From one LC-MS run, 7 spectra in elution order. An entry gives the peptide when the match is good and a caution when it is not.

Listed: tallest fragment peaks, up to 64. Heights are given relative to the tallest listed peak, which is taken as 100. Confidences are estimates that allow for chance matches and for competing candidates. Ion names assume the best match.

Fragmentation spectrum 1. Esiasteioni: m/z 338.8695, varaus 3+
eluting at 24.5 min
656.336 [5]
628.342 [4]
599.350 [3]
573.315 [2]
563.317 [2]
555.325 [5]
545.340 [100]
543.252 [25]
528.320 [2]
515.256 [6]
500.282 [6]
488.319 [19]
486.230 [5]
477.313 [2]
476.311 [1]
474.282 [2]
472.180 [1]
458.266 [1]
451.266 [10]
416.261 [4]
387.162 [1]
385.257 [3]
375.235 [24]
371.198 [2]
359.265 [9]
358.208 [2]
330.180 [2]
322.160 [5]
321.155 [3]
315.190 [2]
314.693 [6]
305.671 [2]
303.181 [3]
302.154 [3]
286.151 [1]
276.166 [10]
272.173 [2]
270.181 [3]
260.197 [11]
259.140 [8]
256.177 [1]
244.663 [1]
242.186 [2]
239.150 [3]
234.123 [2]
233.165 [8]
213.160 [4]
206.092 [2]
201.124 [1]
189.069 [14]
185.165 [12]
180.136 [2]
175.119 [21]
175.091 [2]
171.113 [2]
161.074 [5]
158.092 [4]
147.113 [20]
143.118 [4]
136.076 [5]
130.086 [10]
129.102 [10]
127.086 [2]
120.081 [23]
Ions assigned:
147.113,y1 +K
260.197,y2 +I
371.198,b3 +K[Methyl]NN
555.325,b5 +IA
129.102,y1-H2O
130.086,y1-NH3
242.186,y2-H2O
239.150,b2-H2O
120.081,b2-H2O 2+
Candidate peptides:
1. K[Methyl]NNIAEAIK	moderate
2. LGNGEKGVLK	very weak
Observed mass: 1013.587 Da

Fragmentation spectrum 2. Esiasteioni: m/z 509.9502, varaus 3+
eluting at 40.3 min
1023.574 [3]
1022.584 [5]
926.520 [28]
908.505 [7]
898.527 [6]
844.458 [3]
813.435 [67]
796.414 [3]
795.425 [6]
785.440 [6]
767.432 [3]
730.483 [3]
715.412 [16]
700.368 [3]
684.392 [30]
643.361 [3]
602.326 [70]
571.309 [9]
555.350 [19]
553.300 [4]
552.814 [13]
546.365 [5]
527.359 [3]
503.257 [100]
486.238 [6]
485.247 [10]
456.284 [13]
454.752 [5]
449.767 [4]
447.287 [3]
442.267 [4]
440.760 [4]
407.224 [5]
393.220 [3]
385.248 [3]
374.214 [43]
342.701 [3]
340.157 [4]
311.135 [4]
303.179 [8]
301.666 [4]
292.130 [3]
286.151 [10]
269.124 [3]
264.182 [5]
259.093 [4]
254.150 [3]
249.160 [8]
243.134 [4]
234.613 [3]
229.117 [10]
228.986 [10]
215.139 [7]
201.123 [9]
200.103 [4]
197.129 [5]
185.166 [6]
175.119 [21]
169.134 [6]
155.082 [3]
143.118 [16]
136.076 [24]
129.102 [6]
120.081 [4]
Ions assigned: -
Candidate peptides: unidentified
Observed mass: 1526.829 Da

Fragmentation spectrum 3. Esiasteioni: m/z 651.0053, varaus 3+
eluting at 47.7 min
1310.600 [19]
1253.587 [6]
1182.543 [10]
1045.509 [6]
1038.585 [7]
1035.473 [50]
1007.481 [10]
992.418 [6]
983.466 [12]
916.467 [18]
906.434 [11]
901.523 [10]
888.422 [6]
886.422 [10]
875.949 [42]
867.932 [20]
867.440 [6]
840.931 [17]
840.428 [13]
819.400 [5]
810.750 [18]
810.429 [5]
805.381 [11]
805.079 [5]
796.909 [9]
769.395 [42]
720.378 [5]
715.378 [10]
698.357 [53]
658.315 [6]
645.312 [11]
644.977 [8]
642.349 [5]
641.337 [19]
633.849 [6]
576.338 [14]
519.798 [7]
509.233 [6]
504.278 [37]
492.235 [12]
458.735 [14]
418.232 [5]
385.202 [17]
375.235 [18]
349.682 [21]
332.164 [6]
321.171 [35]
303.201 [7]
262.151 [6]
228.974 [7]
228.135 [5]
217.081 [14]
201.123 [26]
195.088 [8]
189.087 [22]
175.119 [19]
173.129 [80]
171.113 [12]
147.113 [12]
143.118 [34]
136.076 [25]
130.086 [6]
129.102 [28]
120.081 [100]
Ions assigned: -
Candidate peptides: unassigned
Observed mass: 1949.994 Da

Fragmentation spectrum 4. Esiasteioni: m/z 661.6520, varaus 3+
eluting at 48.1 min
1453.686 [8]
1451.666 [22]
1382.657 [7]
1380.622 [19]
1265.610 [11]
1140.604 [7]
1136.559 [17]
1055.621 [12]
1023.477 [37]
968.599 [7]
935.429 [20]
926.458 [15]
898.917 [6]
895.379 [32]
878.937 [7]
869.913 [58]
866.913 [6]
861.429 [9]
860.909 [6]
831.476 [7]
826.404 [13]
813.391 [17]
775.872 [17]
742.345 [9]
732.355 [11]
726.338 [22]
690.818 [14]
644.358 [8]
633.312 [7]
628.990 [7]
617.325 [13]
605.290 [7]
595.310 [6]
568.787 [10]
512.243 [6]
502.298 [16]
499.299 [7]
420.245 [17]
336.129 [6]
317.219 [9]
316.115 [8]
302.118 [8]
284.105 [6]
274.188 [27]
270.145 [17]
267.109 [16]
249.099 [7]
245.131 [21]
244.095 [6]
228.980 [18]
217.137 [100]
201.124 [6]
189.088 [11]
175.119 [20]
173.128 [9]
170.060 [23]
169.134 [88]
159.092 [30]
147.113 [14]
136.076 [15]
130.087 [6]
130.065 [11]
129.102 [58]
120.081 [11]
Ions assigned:
175.119,y1 +R
274.188,y2 +V
502.298,y4 +VE
617.325,y5 +D
732.355,y6 +D
895.379,y7 +M[Dioxidation]
1023.477,y8 +K
512.243,y8 2+
1136.559,y9 +L
568.787,y9 2+
1265.610,y10 +E
633.312,y10 2+
1380.622,y11 +D
690.818,y11 2+
1451.666,y12 +A
726.338,y12 2+
775.872,y13 2+ +V
826.404,y14 2+ +T
869.913,y15 2+ +S
935.429,y16 2+ +M
245.131,b2 +IM
860.909,y15-H2O 2+
217.137,a2
173.128,internal TV-CO
189.088,internal ST
201.124,internal TV
316.115,internal ADE
Candidate peptides:
1. IMSTVADELKM[Dioxidation]DDVEVR	strong
Molecular formula: C81H139N21O32S2 | Matched intensity: 52% | Bond coverage: 15 of 16 | Observed mass: 1981.934 Da | Stretches of unproven order: V14-E15

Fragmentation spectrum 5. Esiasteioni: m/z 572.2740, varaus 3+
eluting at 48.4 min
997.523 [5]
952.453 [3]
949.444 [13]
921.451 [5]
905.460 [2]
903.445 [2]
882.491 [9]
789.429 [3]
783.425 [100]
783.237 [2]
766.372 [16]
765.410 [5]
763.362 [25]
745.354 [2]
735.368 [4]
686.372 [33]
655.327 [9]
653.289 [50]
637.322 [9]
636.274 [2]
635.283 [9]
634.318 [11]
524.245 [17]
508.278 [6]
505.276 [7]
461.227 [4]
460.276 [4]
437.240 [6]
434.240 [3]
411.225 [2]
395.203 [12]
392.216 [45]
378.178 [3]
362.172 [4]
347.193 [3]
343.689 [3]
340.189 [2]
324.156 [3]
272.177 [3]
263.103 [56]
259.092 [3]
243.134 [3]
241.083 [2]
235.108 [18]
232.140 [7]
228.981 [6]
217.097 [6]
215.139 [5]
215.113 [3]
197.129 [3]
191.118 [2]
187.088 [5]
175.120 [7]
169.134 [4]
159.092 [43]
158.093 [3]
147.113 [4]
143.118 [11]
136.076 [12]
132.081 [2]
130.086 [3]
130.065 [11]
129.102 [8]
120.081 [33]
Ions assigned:
175.120,y1 +R
232.140,y2 +G
395.203,y3 +Y
524.245,y4 +E
653.289,y5 +E
766.372,y6 +I
952.453,y7 +W
434.240,b4
505.276,b5 +A
634.318,b6 +E
763.362,b7 +E
949.444,b8 +W
158.093,y1-NH3
215.113,y2-NH3
378.178,y3-NH3
635.283,y5-H2O
745.354,b7-H2O
735.368,a7
921.451,a8
120.081,imm(F)
136.076,imm(Y)
159.092,imm(W)
Candidate peptides:
1. SGK[Methyl]FAEEWIEEYGR	strong
Molecular formula: C78H111N19O25 | Matched intensity: 41% | Bond coverage: 10 of 13 | Observed mass: 1713.800 Da | Stretches of unproven order: S1-F4

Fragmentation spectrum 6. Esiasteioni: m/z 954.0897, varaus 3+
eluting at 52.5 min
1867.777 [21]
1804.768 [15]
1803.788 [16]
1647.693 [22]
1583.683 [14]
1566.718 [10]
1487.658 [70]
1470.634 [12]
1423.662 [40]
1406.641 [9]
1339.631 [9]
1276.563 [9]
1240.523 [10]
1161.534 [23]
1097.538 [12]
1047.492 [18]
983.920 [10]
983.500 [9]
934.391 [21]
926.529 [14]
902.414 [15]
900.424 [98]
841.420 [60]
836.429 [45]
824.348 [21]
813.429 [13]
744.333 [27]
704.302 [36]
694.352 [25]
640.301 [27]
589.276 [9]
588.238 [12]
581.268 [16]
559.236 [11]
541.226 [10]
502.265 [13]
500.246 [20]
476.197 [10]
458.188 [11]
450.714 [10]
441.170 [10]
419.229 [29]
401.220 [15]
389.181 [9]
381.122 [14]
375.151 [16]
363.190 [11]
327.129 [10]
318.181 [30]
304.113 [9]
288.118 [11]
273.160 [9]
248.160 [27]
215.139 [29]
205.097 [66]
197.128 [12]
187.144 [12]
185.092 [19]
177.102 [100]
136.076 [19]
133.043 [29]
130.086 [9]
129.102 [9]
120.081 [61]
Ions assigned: -
Candidate peptides: unknown
Observed mass: 2859.247 Da

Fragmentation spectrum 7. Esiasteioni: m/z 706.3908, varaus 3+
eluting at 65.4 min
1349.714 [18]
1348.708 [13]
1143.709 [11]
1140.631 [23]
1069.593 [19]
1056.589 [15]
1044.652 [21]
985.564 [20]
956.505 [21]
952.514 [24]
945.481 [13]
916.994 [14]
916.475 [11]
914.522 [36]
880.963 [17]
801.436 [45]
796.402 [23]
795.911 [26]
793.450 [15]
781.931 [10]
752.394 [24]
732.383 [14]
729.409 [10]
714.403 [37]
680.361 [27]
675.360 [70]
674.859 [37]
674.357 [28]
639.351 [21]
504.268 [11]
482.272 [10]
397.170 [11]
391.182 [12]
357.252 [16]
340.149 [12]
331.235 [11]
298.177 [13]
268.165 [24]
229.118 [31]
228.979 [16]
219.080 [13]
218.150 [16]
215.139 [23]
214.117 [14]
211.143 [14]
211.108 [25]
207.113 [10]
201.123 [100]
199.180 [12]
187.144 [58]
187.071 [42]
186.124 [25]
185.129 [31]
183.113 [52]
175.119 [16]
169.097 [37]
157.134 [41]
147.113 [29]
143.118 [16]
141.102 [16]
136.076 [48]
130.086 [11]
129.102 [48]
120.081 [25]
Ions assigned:
147.113,y1 +K
391.182,y3 +ED
504.268,y4 +I
714.403,y6 +PL
801.436,y7 +S
914.522,y8 +I
985.564,y9 +A
1056.589,y10 +A
186.124,b2 +GK
729.409,b7
129.102,y1-H2O
130.086,y1-NH3
169.097,b2-NH3
Candidate peptides:
1. GKEVTLTIAM[Oxidation]AAISPLIEDK at M+1	very strong
Molecular formula: C93H162N22O31S | Matched intensity: 22% | Bond coverage: 10 of 19 | Observed mass: 2116.151 Da (M+1 peak) | Stretches of unproven order: G1-K2, E3-T7, I8-M10, P15-L16, E18-D19

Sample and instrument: Sample details: organism: Metallosphaera javensis and Candidatus Micrarchaeota ARM-1; material: whole cells; treatment: co-culture with symbiont ARM-1. Digested with trypsin. MS instrument: Orbitrap Exploris 480 | fragmentation: HCD.